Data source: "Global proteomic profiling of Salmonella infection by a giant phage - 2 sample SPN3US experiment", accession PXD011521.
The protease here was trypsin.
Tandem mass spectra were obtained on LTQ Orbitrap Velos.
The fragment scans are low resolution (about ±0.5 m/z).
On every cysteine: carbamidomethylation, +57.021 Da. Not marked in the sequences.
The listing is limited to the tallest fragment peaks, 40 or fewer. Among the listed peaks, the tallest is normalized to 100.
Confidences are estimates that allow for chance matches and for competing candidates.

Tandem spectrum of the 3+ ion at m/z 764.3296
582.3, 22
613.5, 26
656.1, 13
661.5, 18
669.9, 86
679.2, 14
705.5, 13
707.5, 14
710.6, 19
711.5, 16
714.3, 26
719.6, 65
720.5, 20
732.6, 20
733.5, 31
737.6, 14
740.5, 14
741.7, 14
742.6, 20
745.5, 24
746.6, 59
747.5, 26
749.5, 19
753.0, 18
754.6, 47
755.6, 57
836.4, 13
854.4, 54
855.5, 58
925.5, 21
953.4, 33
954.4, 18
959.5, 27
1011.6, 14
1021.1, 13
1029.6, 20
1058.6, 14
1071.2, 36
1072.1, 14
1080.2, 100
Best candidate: GANFDKYEGQDIVSNASCTTN
Probability correct: 90%
Modified residues: only the fixed ones; Chemical formula: C94H143N27O38S; Calculated monoisotopic mass: 2289.9808 Da; Precursor mass error: -6.0 ppm; Peptide ends: one end was not made by the enzyme
Annotated peaks: 582.3 -> y5, 613.5 -> b11²⁺, 669.9 -> b12²⁺, 719.6 -> b13²⁺, 836.4 -> y8-H2O, 854.4 -> y8, 855.5 -> b16²⁺, 925.5 -> b8, 953.4 -> y9, 954.4 -> y9+i, 1029.6 -> b19²⁺, 1071.2 -> b20-H2O²⁺, 1080.2 -> b20²⁺